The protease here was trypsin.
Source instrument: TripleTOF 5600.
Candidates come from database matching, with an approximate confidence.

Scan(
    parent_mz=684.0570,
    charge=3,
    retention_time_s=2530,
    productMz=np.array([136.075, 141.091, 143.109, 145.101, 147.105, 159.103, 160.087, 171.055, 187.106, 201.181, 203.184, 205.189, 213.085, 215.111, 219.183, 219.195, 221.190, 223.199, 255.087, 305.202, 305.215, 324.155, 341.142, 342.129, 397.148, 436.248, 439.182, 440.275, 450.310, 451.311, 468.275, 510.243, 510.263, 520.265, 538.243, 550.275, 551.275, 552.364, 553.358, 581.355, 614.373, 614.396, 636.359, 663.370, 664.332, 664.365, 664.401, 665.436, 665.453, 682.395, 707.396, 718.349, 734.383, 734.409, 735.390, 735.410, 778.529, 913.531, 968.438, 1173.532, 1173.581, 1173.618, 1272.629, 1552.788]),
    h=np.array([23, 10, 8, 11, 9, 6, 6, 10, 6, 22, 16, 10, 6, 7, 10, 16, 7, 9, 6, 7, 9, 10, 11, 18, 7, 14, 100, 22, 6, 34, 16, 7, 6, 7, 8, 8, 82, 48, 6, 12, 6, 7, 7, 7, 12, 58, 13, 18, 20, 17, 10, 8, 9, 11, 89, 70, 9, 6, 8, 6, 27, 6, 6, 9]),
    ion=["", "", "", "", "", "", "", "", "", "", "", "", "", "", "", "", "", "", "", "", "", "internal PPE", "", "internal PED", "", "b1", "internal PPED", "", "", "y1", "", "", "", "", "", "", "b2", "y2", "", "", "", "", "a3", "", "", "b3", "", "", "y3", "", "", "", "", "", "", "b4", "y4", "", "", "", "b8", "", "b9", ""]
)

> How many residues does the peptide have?
Number of residues: 13.

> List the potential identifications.
(+304.21)-MDLAPPEDVLLTK(+304.21) [very strong]